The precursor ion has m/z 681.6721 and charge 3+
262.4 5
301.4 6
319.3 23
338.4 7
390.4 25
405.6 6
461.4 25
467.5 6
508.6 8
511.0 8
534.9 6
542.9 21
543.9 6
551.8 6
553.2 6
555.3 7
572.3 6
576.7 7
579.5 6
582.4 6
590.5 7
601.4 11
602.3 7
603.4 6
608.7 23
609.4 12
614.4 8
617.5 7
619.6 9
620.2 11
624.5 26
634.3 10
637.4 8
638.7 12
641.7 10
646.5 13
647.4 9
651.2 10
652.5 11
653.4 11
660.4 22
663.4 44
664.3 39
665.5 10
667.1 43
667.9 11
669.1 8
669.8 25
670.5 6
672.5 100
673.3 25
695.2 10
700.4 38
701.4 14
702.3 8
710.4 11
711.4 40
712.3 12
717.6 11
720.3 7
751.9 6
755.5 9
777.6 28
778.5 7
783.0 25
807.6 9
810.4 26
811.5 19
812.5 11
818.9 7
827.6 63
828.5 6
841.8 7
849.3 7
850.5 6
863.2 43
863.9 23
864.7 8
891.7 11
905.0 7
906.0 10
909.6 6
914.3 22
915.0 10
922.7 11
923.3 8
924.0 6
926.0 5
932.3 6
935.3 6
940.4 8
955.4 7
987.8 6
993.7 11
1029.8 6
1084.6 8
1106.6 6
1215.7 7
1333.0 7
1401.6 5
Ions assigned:
m/z 262.4: y2
m/z 319.3: y3
m/z 390.4: y4
m/z 461.4: y5
m/z 508.6: b10^2
m/z 542.9: b11-H2O^2
m/z 551.8: b11^2
m/z 617.5: b12^2
m/z 624.5: y6
m/z 663.4: y13-H2O^2
m/z 667.1: b13^2
m/z 672.5: y13^2
m/z 700.4: b7
m/z 701.4: b7 iso1
m/z 710.4: b14^2
m/z 711.4: y7
m/z 712.3: y7 iso1
m/z 777.6: y15^2
m/z 783.0: b15-H2O^2
m/z 810.4: y8
m/z 827.6: b16^2
m/z 863.2: b17^2
m/z 891.7: b18^2
m/z 923.3: y18^2
m/z 1215.7: b12-H2O
m/z 1333.0: b13
Potential peptides:
#1 VVGFSPIPAM(+15.99)SMVSYAAGSR | highly likely, 85%
#2 VVGFSPIPAMSM(+15.99)VSYAAGSR | less likely, 10%
Positional isomers that this scan does not fully resolve.
Modifications: oxidation on M10 | Error: -1.0 ppm | Intensity explained: 48% | Bonds covered: 12 of 19 | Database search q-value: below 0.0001 | Observed mass: 2041.994 Da

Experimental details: Organisms in this study: Bathymodiolus thermophilus and Bathymodiolus azoricus. Conditions of this sample: material: gill tissue. Cleaved with trypsin. The fragment scans are low resolution (about ±0.5 m/z).